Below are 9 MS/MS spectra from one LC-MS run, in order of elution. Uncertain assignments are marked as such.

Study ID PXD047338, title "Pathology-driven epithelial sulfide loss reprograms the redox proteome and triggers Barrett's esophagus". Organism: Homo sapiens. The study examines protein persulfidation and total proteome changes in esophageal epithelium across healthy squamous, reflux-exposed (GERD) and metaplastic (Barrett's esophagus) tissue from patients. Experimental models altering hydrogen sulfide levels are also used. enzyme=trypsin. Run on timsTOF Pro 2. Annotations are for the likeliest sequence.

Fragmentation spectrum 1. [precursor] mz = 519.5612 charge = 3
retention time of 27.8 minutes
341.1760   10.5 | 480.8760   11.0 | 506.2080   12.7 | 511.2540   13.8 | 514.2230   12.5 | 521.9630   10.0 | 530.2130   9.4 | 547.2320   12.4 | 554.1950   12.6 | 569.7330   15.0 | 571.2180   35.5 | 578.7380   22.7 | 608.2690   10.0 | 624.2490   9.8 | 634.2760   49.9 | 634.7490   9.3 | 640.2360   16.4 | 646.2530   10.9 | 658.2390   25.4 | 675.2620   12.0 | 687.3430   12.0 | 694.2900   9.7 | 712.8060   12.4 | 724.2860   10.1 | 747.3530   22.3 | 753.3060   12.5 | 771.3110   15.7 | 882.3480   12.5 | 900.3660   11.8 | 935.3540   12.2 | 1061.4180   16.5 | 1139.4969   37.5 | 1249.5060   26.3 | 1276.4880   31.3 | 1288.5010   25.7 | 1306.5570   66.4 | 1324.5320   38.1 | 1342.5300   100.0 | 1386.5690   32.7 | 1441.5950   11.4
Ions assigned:
ion	m/z
y5	658.2390
y6 +L	771.3110
y7 +E	900.3660
y10++ +QGA	578.7380
y12 +TE	1386.5690
y5-H2O	640.2360
y6-H2O	753.3060
y7-H2O	882.3480
y9-NH3++	506.2080
y10-H2O++	569.7330
y11-NH3++	634.7490
b5-H2O	511.2540
Call: AVTEQGAELSNEER plus an aluminium ion in place of three protons (+23.958 Da), site not determined
Confidence in the match: 0.40
Competing matches: something else, probability 0.60

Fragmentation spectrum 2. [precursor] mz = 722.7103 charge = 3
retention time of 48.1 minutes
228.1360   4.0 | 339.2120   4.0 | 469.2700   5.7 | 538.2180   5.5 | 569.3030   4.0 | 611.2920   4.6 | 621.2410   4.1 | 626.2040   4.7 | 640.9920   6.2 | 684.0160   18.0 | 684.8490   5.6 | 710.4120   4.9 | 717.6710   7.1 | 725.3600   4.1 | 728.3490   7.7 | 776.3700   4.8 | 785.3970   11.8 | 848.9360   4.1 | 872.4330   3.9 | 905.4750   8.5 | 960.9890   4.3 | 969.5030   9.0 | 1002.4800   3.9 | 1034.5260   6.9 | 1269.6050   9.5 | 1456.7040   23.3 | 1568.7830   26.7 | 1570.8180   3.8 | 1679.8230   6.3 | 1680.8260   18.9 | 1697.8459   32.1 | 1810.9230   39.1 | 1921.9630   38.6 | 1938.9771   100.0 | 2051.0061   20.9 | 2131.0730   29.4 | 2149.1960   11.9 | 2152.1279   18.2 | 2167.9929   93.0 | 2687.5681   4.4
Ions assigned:
ion	m/z
y11	1269.6050
y12++ +V	684.8490
y13++ +S	728.3490
y14 +I	1568.7830
y15++ +Q	848.9360
y16++ +L	905.4750
y17++ +Q	969.5030
b2 +VQ	228.1360
b4 +QL	469.2700
b6 +QI	710.4120
y8-NH3	872.4330
y15-NH3	1679.8230
y17-NH3++	960.9890
y15-NH3 isotope	1680.8260
Call: VQQLQISVDQHGDNLKNTK at M+1
Confidence in the match: 0.80
Competing matches: something else, probability 0.20

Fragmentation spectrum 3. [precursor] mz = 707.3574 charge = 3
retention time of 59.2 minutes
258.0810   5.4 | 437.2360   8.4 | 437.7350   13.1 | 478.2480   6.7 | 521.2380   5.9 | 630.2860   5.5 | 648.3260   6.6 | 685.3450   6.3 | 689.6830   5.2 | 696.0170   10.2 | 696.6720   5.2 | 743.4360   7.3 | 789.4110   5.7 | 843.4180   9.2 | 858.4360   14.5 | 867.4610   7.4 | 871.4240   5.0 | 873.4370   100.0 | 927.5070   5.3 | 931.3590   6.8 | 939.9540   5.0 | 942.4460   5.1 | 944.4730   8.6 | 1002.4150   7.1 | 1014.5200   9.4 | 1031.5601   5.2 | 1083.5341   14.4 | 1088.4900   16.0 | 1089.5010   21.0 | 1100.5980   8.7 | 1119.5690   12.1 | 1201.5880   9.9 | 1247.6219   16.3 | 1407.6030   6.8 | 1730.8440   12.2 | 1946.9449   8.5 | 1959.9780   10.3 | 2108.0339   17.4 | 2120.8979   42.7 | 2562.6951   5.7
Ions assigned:
ion	m/z
y5	648.3260
y7 +PQ	873.4370
y15++	858.4360
b7	743.4360
b11	1119.5690
b12 +Q	1247.6219
y17-NH3	1946.9449
b9-H2O	927.5070
b10-H2O	1014.5200
int. PQQ(deam)QF	630.2860
Call: GVFTKPIDSSSQPQQ(deam)QFPK
Confidence in the match: 0.45
Competing matches: GVFTKPIDSSSQPQQQ(deam)FPK, probability 0.35; something else, probability 0.20
The fragments leave the site open.

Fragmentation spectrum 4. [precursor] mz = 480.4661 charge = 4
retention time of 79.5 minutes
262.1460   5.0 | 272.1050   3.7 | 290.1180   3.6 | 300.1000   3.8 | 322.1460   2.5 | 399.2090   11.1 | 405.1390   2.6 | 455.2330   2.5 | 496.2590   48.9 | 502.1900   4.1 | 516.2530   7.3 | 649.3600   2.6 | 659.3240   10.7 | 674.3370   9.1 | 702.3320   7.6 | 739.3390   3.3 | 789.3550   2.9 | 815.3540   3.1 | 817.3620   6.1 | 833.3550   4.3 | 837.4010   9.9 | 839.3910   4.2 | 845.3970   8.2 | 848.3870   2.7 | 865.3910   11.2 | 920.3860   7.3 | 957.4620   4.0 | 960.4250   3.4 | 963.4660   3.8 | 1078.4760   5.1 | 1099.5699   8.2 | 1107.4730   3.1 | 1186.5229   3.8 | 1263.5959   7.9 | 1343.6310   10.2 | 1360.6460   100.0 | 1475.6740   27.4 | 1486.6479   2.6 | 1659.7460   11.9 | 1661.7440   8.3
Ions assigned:
ion	m/z
y2 +SR	262.1460
y3 +H	399.2090
y4 +P	496.2590
y5 +Y	659.3240
y6 +W	845.3970
y7 +D	960.4250
y9 +FR	1263.5959
y10 +P	1360.6460
y11 +D	1475.6740
y10-NH3	1343.6310
y12-H2O	1659.7460
int. SW(ox)D	405.1390
int. PSW(ox)D	502.1900
int. DPFR	516.2530
int. PFRDW	702.3320
int. PFRDWY	865.3910
Call: GPSW(ox)DPFRDWYPHSR
Confidence in the match: 0.70
Competing matches: something else, probability 0.30

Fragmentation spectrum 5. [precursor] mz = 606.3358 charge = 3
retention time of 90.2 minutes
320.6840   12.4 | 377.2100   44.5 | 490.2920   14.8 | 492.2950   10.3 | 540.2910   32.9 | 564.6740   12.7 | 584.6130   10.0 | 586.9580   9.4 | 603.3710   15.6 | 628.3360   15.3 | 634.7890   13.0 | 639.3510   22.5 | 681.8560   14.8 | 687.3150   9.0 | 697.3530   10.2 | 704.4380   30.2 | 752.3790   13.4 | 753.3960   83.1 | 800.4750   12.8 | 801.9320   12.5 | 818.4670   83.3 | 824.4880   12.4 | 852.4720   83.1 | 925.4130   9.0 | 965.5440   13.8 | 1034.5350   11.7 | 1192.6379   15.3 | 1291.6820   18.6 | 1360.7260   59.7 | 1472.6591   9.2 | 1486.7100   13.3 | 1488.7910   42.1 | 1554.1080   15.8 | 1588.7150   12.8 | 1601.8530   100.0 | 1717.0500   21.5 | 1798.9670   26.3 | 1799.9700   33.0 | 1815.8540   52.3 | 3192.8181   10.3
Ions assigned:
ion	m/z
y3 +TTR	377.2100
y4 +L	490.2920
y5 +I	603.3710
y6 +T	704.4380
y7 +N	818.4670
y8 +F	965.5440
b5	540.2910
b6 +V	639.3510
b7 +N	753.3960
b8 +V	852.4720
y7-H2O	800.4750
Call: RKGT(-h2o)DVNVFNTILTTR
Confidence in the match: 0.45
Competing matches: RKGTD(-h2o)VNVFNTILTTR, probability 0.40; something else, probability 0.15
The fragments leave the site open.

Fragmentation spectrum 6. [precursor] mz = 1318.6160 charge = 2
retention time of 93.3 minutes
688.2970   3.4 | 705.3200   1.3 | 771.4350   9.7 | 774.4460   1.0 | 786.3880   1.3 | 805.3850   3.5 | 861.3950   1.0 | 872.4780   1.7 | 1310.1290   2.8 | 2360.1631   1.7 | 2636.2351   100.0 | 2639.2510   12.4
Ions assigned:
ion	m/z
y7	771.4350
y8 +T	872.4780
y22	2360.1631
b6	705.3200
b8 +VG	861.3950
b6-NH3	688.2970
b7-H2O	786.3880
precursor-NH3++	1310.1290
precursor	2636.2351
Call: EFSNQVVGQVN(deam)VEM(ox)DATPGIDLTR
Confidence in the match: 0.30
Competing matches: EFSNQVVGQ(deam)VNVEM(ox)DATPGIDLTR, probability 0.15; EFSNQVVGQVNVEM(ox)DATPGIDLTR at M+1, probability 0.10; something else, probability 0.45

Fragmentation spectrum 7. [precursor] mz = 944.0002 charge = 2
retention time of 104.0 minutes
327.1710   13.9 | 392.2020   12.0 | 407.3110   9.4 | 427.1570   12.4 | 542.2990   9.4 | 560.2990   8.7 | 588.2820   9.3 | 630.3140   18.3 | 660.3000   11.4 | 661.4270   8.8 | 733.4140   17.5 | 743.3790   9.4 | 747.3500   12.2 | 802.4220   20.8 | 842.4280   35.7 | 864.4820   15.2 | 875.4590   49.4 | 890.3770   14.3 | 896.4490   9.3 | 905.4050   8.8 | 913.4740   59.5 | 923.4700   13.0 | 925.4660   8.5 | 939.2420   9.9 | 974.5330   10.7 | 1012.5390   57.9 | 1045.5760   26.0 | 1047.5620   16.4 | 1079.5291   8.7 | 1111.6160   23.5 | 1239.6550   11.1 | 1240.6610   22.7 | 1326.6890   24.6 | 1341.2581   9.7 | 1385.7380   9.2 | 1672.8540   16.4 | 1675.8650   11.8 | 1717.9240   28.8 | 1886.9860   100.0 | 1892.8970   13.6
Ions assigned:
ion	m/z
y7	842.4280
y8 +A	913.4740
y9 +V	1012.5390
y10 +V	1111.6160
y11 +Q	1239.6550
y12 +S	1326.6890
b8	875.4590
b9 +V	974.5330
b10 +A	1045.5760
y8-NH3	896.4490
b6-H2O	630.3140
precursor	1886.9860
Call: AVSFK(fo)SQVVAGTNYFIK
Confidence in the match: 0.35
Competing matches: something else, probability 0.65

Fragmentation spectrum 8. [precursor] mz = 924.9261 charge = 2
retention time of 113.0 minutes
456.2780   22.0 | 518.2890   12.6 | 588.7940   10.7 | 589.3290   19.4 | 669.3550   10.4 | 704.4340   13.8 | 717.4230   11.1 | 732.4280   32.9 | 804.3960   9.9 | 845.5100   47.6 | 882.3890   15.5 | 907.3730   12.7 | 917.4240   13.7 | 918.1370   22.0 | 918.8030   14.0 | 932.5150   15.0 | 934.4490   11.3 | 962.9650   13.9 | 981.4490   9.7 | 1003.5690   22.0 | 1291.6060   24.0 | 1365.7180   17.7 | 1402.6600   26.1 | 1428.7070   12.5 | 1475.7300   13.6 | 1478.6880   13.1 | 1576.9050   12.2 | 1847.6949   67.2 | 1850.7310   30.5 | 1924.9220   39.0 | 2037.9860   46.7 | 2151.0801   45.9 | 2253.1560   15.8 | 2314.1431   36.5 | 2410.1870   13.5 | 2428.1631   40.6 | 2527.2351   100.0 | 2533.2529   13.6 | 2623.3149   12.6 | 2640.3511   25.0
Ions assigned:
ion	m/z
y6	882.3890
y10	1402.6600
b7	804.3960
Call: ADLM(ox)PFLYWNM(diox)MLR
Confidence in the match: 0.15
Competing matches: ADLM(ox)PFLYWNMM(diox)LR, probability 0.10; ADLM(ox)PFLYW(diox)NMMLR, probability 0.10; something else, probability 0.65
The fragments leave the site open.

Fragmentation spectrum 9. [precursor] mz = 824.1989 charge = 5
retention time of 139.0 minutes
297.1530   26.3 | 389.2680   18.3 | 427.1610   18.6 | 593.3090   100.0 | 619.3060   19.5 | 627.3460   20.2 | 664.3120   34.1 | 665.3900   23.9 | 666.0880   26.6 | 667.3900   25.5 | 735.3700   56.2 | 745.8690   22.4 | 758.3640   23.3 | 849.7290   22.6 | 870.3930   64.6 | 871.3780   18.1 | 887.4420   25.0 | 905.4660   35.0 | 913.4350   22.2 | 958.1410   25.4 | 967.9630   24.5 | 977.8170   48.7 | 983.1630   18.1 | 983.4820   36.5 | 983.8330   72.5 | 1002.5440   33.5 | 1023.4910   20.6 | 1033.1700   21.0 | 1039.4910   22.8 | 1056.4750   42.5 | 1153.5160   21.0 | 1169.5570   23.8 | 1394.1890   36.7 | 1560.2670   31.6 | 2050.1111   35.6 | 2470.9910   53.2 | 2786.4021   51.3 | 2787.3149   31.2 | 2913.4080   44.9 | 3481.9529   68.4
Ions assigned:
ion	m/z
y5	593.3090
y5++	297.1530
y7 +AA	735.3700
y9 +AV	905.4660
y10 +P	1002.5440
y25+++	887.4420
y29+++	983.4820
b7	870.3930
b8 +W	1056.4750
b9 +L	1169.5570
Call: LPEEWSQWLGGSSWPGYVRPLPPAAIESPAVAAPAYSR + an aluminium ion in place of three protons (+23.958 Da) (site open)
Confidence in the match: 0.40
Competing matches: something else, probability 0.60